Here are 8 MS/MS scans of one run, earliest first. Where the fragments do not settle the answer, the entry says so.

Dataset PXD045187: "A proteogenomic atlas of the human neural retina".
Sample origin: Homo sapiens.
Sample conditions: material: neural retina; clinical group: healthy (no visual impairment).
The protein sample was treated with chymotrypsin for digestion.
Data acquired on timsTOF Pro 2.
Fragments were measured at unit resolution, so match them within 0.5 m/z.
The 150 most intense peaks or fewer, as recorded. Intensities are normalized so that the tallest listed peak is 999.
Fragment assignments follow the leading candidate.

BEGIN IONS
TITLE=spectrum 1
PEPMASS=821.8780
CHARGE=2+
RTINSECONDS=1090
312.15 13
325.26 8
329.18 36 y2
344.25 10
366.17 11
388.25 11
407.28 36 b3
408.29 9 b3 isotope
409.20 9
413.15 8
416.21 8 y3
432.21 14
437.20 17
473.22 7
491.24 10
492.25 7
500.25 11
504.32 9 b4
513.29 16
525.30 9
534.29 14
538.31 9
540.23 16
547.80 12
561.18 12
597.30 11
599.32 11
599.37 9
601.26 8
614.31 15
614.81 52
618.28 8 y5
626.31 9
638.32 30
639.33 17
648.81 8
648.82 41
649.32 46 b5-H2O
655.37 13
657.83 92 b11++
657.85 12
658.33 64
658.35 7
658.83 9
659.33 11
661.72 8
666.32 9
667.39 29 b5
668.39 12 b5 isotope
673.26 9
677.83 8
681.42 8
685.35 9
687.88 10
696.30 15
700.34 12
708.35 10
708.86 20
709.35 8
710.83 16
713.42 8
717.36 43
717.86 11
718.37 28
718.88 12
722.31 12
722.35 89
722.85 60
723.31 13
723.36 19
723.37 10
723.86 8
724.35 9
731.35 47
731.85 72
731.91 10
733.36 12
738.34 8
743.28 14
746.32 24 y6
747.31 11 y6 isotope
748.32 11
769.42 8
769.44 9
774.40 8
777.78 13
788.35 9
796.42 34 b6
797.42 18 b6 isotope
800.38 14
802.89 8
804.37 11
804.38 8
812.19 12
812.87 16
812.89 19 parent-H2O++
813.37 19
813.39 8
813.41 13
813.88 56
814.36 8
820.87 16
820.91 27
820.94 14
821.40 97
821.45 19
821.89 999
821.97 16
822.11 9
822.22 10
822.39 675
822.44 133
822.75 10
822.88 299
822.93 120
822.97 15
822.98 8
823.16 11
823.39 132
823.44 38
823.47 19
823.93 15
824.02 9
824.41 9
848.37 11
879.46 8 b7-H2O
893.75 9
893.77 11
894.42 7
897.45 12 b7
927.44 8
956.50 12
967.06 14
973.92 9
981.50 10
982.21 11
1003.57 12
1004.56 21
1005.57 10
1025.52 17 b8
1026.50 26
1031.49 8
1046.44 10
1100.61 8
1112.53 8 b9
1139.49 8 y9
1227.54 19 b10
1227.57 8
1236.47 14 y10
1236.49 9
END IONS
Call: IRHPYETQSDSFY
Estimated confidence: firm
Mods: none
Precursor error: -0.5 ppm
Share of listed intensity explained: 10%
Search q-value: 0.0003
Source protein: Protein unc-119 homolog A (UNC119, Q13432)
Taxon: Homo sapiens
Observed mass: 1641.741 Da

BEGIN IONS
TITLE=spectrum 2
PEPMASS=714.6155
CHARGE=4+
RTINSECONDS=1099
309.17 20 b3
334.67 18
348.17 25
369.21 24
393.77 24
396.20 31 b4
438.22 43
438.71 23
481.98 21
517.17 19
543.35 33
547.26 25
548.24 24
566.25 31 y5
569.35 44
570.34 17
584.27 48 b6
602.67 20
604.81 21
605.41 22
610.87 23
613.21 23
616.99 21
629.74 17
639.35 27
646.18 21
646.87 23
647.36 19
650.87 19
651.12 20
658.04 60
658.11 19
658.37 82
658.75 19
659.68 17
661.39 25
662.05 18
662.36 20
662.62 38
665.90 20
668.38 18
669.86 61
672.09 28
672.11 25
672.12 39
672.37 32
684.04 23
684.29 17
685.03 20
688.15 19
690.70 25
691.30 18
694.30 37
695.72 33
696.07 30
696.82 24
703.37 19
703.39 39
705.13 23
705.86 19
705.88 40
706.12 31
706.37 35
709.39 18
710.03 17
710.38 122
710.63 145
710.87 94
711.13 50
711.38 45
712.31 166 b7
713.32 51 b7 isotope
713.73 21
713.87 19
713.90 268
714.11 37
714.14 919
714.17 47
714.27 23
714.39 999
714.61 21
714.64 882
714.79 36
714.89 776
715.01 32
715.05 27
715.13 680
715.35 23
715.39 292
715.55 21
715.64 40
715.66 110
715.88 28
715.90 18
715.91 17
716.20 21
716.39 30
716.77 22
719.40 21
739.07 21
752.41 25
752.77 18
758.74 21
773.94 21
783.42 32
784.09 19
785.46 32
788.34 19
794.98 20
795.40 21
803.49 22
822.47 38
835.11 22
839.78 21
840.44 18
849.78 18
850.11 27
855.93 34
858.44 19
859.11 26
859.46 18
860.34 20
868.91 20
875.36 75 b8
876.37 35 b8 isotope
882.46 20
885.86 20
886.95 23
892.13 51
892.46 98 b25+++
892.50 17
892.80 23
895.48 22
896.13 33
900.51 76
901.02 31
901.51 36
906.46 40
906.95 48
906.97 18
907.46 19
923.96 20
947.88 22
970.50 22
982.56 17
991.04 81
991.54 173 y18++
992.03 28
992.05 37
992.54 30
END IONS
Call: GNHSSTQYPDVNHAKVKLQGKEVGVY
Estimated confidence: firm
Mods: none
Precursor error: -1.2 ppm
Share of listed intensity explained: 8%
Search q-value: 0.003
Source protein: Malate dehydrogenase, cytoplasmic (MDH1, P40925)
Taxon: Homo sapiens
Observed mass: 2854.433 Da

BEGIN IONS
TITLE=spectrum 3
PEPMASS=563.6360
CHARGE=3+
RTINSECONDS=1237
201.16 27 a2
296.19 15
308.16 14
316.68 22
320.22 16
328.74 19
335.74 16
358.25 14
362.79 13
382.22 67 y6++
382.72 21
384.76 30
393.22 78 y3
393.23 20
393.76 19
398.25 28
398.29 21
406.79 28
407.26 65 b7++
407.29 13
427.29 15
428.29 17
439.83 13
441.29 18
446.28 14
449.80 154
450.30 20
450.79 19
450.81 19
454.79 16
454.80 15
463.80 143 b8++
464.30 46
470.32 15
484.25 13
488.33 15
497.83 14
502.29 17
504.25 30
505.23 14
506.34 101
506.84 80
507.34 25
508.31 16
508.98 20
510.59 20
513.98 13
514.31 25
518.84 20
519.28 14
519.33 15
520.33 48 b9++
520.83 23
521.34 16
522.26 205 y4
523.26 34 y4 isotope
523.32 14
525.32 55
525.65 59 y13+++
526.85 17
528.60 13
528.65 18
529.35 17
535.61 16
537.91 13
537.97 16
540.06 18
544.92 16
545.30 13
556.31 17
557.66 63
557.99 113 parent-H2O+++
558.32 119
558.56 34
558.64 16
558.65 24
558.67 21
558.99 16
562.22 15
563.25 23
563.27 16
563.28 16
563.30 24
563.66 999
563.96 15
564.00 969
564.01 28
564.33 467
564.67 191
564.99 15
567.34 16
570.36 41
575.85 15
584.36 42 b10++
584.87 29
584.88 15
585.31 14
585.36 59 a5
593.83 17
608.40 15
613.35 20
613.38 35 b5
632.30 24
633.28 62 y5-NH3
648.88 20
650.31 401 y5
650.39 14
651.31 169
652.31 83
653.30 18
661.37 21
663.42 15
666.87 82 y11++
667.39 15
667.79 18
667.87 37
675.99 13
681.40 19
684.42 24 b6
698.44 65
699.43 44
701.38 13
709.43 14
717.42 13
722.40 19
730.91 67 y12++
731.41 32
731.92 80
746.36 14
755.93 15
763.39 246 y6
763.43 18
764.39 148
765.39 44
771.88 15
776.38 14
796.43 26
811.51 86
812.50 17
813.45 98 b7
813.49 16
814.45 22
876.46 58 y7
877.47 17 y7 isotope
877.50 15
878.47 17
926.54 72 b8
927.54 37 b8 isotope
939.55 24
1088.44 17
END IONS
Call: DIKKQAEILQESRM
Estimated confidence: firm
Mods: none
Precursor error: -3.9 ppm
Share of listed intensity explained: 26%
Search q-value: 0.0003
Source protein: Tubulin-specific chaperone A (TBCA, O75347)
Taxon: Homo sapiens
Observed mass: 1687.886 Da

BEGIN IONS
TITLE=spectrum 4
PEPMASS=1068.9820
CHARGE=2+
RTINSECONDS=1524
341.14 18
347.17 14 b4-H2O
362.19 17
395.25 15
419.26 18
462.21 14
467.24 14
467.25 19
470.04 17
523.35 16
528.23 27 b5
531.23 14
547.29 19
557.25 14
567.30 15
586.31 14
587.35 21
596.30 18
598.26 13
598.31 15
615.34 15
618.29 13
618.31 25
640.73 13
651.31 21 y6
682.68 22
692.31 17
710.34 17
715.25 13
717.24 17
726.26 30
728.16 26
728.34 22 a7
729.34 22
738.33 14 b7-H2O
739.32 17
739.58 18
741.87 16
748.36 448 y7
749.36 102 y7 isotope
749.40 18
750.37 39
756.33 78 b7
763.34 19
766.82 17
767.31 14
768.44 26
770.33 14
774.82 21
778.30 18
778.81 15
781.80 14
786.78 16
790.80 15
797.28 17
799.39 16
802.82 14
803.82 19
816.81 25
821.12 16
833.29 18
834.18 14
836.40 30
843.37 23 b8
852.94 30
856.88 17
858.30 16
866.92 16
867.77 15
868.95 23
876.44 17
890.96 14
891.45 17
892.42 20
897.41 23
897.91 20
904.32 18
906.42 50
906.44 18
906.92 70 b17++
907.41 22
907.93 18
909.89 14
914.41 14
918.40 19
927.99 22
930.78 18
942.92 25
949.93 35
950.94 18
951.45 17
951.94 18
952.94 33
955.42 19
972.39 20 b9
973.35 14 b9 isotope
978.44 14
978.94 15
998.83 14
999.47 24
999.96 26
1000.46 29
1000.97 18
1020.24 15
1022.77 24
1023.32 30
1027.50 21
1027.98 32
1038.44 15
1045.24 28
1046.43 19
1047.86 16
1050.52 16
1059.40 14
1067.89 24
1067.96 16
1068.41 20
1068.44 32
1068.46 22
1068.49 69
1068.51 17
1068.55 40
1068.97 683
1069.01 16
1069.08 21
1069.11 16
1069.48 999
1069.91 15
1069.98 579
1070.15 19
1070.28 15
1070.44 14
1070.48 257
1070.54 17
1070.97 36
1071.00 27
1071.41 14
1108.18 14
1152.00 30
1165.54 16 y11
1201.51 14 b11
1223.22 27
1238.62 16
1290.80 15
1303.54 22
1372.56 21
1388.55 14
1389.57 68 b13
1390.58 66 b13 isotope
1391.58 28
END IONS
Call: GGYSYDISEKTTSPPEVSGY
Estimated confidence: firm
Mods: none
Precursor error: -1.9 ppm
Share of listed intensity explained: 17%
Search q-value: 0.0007
Source protein: Microtubule-associated protein 1B (MAP1B, P46821)
Taxon: Homo sapiens
Observed mass: 2135.949 Da

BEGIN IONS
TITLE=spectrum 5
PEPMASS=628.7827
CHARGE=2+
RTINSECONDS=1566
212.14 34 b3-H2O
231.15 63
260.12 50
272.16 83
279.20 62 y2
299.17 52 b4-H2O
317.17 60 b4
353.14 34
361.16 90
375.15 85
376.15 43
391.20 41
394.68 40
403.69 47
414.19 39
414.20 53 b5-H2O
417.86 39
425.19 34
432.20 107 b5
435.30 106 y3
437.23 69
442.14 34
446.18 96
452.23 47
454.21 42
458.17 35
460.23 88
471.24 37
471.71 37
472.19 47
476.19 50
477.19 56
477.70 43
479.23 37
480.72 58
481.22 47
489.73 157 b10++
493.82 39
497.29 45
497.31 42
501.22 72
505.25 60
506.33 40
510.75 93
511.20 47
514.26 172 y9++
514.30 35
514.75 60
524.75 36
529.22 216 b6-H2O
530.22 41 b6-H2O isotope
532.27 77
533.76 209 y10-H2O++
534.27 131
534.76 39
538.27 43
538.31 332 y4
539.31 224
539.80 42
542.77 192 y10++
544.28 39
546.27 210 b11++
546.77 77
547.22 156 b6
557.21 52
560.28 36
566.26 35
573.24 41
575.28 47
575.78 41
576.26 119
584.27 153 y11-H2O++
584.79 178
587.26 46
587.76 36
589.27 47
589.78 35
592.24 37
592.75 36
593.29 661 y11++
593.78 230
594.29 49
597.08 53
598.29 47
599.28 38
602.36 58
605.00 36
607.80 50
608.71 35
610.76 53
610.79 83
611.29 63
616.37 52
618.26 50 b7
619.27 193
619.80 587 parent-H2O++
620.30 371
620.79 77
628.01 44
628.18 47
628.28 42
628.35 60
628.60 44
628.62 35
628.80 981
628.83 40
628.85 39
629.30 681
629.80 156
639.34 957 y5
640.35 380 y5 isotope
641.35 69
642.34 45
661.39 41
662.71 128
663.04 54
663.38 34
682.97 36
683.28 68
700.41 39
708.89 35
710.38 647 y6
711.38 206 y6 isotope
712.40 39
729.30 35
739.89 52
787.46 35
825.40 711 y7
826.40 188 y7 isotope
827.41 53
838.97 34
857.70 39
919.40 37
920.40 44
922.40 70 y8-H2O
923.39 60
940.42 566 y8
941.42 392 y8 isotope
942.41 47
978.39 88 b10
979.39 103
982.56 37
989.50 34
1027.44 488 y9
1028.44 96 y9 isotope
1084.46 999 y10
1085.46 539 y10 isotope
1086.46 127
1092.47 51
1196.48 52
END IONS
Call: ATGSDDATCRLF
Estimated confidence: firm
Mods: none
Precursor error: +0.4 ppm
Share of listed intensity explained: 54%
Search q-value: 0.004
Observed mass: 1255.551 Da

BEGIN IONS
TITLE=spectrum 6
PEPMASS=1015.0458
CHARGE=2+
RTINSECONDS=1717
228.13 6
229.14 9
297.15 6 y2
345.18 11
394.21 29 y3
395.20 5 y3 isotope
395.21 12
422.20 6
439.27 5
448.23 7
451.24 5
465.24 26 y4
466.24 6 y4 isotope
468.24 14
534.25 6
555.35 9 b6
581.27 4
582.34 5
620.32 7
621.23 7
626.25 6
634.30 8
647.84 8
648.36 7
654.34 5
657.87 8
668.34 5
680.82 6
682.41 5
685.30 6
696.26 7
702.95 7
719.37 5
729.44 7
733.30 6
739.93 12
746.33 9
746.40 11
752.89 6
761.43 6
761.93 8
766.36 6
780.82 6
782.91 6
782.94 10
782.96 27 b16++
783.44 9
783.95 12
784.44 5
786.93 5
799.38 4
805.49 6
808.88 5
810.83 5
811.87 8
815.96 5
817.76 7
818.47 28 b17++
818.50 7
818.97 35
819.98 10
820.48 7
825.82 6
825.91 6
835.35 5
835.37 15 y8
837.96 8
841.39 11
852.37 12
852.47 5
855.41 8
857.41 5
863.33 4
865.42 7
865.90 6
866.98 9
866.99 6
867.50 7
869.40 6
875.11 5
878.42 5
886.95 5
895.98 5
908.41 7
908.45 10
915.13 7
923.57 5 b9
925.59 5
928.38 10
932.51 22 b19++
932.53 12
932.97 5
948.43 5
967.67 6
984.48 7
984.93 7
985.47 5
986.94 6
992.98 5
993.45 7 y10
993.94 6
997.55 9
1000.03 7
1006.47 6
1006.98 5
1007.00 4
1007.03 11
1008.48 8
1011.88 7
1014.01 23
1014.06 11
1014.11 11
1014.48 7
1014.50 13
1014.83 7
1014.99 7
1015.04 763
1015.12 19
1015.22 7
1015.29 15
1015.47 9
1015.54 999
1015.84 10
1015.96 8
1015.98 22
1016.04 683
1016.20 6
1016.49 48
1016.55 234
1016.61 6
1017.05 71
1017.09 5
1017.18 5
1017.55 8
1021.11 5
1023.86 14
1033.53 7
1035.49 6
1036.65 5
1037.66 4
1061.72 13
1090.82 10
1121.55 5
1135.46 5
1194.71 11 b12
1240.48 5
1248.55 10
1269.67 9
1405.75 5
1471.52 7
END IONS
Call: LQGGAKRVIISAPSADAPMF
Estimated confidence: good
Mods: none
Precursor error: -2.8 ppm
Share of listed intensity explained: 5%
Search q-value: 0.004
Source protein: Glyceraldehyde-3-phosphate dehydrogenase (GAPDH, P04406)
Taxon: Homo sapiens
Observed mass: 2028.077 Da

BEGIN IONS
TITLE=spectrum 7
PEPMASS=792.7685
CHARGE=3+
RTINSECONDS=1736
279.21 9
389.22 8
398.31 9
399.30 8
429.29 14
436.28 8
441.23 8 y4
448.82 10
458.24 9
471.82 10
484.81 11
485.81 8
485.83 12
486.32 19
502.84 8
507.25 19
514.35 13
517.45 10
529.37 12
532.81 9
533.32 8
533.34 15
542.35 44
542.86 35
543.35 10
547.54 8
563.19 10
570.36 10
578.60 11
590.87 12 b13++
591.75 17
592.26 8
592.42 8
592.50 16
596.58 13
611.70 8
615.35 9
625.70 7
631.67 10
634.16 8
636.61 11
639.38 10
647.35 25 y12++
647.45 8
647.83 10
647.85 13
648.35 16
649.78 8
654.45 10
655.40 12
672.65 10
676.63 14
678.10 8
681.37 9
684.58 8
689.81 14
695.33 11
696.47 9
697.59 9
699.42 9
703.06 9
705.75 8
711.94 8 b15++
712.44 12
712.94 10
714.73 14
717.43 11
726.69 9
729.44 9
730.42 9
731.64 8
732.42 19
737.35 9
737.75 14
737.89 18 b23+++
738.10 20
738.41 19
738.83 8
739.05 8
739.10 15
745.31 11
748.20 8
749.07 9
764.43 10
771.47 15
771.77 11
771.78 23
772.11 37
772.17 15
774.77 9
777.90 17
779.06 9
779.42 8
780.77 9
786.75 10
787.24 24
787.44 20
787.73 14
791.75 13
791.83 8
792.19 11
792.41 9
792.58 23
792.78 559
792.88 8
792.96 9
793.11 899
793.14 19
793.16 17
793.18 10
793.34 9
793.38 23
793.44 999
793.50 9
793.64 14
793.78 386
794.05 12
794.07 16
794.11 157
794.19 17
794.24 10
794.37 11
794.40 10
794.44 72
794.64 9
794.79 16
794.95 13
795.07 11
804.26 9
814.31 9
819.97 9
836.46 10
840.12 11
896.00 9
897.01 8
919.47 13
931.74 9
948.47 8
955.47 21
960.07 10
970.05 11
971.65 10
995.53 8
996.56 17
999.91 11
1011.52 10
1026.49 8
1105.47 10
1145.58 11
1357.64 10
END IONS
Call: STGAAKAVGKVIPELNGKLTGM[Oxidation]AF
Estimated confidence: fair
Observed mass: 2375.284 Da

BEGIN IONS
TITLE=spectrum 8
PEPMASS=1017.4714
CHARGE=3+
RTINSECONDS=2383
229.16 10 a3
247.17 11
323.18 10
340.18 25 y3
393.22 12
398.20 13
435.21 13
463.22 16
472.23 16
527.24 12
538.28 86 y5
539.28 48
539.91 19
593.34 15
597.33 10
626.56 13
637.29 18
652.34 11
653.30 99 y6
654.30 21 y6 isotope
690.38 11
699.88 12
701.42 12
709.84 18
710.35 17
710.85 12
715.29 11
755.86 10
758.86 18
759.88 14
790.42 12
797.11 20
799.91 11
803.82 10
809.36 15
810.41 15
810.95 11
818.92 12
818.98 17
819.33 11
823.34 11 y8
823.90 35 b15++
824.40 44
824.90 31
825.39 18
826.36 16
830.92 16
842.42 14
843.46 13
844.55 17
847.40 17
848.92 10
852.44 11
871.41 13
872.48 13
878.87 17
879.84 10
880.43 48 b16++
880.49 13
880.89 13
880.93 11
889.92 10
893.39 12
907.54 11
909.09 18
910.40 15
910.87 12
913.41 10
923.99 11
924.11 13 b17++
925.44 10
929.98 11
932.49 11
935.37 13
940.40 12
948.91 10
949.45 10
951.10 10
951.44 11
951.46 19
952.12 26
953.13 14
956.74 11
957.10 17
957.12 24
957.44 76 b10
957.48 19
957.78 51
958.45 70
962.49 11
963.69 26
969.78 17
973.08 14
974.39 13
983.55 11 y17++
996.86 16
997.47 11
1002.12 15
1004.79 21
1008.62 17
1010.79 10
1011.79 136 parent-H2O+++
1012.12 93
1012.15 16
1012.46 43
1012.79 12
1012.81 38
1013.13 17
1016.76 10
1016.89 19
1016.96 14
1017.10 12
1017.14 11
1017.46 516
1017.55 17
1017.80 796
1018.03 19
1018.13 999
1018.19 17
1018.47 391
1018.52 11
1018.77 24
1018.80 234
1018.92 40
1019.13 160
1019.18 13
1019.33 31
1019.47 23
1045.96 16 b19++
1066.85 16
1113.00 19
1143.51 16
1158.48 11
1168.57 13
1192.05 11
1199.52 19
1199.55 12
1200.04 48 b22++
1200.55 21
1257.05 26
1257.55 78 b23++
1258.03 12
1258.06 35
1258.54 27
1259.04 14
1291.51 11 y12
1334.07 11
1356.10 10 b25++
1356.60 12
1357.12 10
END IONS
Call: AGQC[Carbamidomethyl]GNQIGAKFWEVISDEHGIDPTGTY
Estimated confidence: good
Mods: carbamidomethylation on C4
Precursor error: +1.6 ppm
Share of listed intensity explained: 12%
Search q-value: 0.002
Observed mass: 3049.392 Da